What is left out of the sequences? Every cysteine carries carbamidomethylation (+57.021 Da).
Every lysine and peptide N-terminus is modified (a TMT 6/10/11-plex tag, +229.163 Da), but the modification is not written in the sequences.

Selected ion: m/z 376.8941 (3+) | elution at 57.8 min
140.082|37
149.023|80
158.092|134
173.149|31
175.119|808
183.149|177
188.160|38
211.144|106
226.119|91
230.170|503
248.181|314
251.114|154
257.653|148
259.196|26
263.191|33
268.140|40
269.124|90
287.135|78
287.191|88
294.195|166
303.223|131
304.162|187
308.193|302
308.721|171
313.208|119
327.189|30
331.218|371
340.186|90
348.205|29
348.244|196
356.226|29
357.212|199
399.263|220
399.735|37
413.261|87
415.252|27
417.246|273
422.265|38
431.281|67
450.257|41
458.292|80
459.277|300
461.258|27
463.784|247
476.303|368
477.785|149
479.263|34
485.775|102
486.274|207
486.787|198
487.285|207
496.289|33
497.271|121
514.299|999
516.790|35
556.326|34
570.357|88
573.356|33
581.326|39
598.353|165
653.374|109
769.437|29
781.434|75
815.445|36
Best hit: TQRPLER, probability 99%
Formula: C45[13C]4H86N15[15N]O14; Theoretical neutral mass: 1127.6614 Da; Error: -0.8 ppm; Explained intensity: 58%; Bond coverage: 6 of 6; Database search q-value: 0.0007; From protein: Envoplakin (EVPL, Q92817); Taxon: Homo sapiens; Residues the ladder does not order: none
Identified fragments:
175.12 → y1
304.16 → y2
417.25 → y3
514.30 → y4
257.65 → y4++
399.74 → y6++
331.22 → b1
459.28 → b2
308.19 → b3++
413.26 → b5++
477.79 → b6++
158.09 → y1-NH3
287.14 → y2-NH3
496.29 → y4-H2O
497.27 → y4-NH3
653.37 → y5-NH3
327.19 → y5-NH3++
781.43 → y6-NH3
598.35 → b3-NH3
348.21 → b4-NH3++
303.22 → a1
431.28 → a2
183.15 → int(PL-CO)
211.14 → int(PL)
340.19 → int(PLE)
230.17 → whole tag

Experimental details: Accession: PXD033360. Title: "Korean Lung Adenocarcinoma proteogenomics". This sample is of Homo sapiens origin. Protein digestion was performed with trypsin. The spectra come from Q Exactive, and fragmentation was by HCD.